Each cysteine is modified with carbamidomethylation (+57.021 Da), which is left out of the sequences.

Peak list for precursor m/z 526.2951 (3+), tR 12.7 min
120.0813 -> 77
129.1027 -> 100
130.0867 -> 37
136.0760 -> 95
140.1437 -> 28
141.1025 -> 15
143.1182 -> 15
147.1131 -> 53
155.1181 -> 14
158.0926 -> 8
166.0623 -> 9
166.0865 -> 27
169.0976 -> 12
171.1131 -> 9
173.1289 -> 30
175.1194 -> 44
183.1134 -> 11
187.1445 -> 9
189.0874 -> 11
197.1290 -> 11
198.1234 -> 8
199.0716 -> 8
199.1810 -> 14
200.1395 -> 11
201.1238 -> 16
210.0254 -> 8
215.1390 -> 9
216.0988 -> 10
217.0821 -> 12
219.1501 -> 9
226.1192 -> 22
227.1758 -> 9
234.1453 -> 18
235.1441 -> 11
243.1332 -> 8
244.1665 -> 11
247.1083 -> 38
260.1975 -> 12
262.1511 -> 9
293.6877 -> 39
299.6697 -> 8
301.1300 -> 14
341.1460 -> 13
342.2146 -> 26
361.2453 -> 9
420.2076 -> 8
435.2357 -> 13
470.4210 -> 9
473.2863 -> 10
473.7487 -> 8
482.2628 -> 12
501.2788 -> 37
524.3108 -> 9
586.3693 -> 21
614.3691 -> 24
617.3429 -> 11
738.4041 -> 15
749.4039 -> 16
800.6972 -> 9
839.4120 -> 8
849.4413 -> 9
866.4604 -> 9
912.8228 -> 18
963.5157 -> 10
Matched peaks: 147.1131 -> y1 +K | 260.1975 -> y2 +I | 361.2453 -> y3 +T | 524.3108 -> y4 +Y | 738.4041 -> y6 +DV | 866.4604 -> y7 +Q | 963.5157 -> y8 +P | 482.2628 -> y8++ | 501.2788 -> b4 | 614.3691 -> b5 +L | 129.1027 -> y1-H2O | 130.0867 -> y1-NH3 | 849.4413 -> y7-NH3 | 473.7487 -> y8-NH3++ | 473.2863 -> a4 | 586.3693 -> a5 | 341.1460 -> internal PQD | 136.0760 -> Imm-Y
Call: RKSELPQDVYTIK
Estimated probability: 0.99
Other candidates: none in contention
Mods: none
Precursor mass error: +0.9 ppm
Bonds covered: 8 of 12
Protein: Serine/threonine-protein phosphatase 2A 56 kDa regulatory subunit delta isoform (PPP2R5D, Q14738)
Residues: 571-583
Organism: Homo sapiens
Order not fixed by the main ion series: R1-E4, D8-V9

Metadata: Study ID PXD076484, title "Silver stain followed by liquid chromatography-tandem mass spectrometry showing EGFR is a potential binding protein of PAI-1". The sample comes from Homo sapiens. The proteins were cleaved with trypsin. Recorded with HCD fragmentation (instrument: Q Exactive Plus).